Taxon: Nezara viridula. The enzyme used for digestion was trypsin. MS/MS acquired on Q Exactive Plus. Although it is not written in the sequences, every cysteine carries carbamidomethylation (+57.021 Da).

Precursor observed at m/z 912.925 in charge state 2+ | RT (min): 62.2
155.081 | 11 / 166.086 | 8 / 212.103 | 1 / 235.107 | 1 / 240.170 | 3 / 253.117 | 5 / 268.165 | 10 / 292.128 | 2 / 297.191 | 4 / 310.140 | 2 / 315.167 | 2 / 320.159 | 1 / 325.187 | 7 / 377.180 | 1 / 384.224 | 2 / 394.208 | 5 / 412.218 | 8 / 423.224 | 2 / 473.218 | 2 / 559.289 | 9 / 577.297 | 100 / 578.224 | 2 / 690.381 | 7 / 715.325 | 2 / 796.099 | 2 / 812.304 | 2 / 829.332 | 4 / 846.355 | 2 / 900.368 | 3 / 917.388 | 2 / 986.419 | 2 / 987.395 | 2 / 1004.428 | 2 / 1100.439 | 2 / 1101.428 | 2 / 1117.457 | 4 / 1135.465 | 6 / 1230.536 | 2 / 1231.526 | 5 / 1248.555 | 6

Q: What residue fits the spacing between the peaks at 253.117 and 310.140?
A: Peak-to-peak difference 57.023; matches glycine (G), residue mass 57.021.

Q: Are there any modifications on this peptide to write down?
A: None to report.

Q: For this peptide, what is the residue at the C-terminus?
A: Phenylalanine [F].

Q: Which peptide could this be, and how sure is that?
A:
* AGVNMGANMASMIPGLGSF - 0.99

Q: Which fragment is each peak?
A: 155.081 int PG, 166.086 y1+, 235.107 y2-H2O+, 253.117 y2+, 268.165 int IPG, 292.128 y3-H2O+, 310.140 y3+, 315.167 int GLGS, 325.187 int PGLG, 412.218 int PGLGS, 423.224 y4+, 473.218 b5+, 559.289 y6-H2O+, 577.297 y6+, 690.381 y7+, 715.325 b8+, 829.332 b9-NH3+, 846.355 b9+, 900.368 b10-NH3+, 917.388 b10+, 986.419 b11-H2O+, 987.395 b11-NH3+, 1004.428 b11+, 1117.457 b12-H2O+, 1135.465 b12+, 1230.536 b13-H2O+, 1231.526 b13-NH3+, 1248.555 b13+

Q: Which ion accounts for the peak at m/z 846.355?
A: Peak at m/z 846.355, assigned b9+: the first 9 residues (AGVNMGANM), charge 1+.

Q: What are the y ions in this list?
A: y1, y2, y3, y4, y6 and y7.

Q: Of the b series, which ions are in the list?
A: b5, b8, b9, b10, b11, b12 and b13.

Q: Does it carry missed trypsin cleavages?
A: None.